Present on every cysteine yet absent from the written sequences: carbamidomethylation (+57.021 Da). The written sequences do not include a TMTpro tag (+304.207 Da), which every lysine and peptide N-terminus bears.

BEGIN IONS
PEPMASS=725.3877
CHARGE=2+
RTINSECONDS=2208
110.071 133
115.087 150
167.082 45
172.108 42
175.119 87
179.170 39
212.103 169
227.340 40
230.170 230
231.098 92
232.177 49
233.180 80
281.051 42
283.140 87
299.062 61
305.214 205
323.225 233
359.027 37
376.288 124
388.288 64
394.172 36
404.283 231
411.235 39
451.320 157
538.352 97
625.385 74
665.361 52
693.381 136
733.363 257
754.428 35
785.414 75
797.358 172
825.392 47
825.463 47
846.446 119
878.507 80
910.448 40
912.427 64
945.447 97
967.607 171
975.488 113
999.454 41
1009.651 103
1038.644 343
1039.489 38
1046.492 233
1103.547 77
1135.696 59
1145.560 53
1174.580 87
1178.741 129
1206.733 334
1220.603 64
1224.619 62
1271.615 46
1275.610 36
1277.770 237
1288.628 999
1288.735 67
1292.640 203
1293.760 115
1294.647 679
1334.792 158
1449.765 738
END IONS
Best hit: VTCCSSK
Probability: 0.90
Molecular formula: C47[13C]14H106N12[15N]4O19S2
Theoretical neutral mass: 1448.7613 Da
Precursor error: -0.3 ppm
Matched intensity: 25%
Backbone bonds with an ion: 6 of 6
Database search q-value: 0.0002
Measured neutral mass: 1448.761 Da
Order not shown by the fragments: none
Labelled peaks: 1449.765: precursor | 1046.492: y6 | 404.283: b1 | 305.214: tag ion | 451.320: y1 | 376.288: a1 | 538.352: y2 | 945.447: y5 | 785.414: y4 | 625.385: y3 | 912.427: b5 | 665.361: b3 | 825.392: b4 | 999.454: b6

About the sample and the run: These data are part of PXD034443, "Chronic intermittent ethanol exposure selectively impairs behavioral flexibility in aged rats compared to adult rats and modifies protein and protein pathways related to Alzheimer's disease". The sample was taken from Rattus norvegicus. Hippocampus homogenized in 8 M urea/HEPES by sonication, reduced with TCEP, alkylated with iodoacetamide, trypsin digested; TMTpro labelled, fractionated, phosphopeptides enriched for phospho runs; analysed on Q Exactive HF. Experimental condition: material: hippocampus; time: young adult (8 weeks old at start); tmt mix: ethanol gavage and water gavage rats; fraction: 8. Enzymatic digestion was performed using trypsin. These spectra were measured on Q Exactive HF.